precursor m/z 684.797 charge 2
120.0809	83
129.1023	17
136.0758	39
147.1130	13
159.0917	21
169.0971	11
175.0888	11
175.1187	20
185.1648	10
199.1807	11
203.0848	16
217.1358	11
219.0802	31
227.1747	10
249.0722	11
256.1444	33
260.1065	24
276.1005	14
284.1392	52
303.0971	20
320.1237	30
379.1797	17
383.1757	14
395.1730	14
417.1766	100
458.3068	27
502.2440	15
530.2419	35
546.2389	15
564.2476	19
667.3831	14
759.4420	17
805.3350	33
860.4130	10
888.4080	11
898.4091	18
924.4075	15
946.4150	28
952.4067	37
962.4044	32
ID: MAGFPPGM[+15.9949]FPWD (weak, 60%) or M[+15.9949]AGFPPGMFPWD (weak, 40%)
From protein: Sulfotransferase 2A6 (Sult2a6, P22789); Neutral mass: 1367.579 Da
Peak identities (top candidate): y3 = 417.1766; imm(F) = 120.0809; PW internal = 284.1392; b9 = 952.4067; PW-28 internal = 256.1444; b8 = 805.3350; y8 = 962.4044; y2 = 320.1237; b3 = 260.1065; imm(W) = 159.0917; y4 = 564.2476; y8-64 = 898.4091; b2 = 203.0848; a9 = 924.4075; y4-18 = 546.2389; a2 = 175.0888; b9-64 = 888.4080

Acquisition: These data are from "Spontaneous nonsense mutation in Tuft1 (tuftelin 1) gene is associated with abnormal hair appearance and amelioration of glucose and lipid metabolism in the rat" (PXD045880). The sample was taken from Rattus norvegicus. The study asks how a spontaneous nonsense mutation in the Tuft1 gene, found in the BXH6 recombinant inbred rat strain, affects glucose and lipid metabolism. Liver proteomes of four wild-type and four Tuft1 mutant BXH6 rats were compared by label-free DDA proteomics. Experimental condition: strain: BXH6 recombinant inbred; material: liver; genotype: wild type. Proteins were cut into peptides with trypsin. Fragmentation: HCD; instrument: Orbitrap Exploris 480.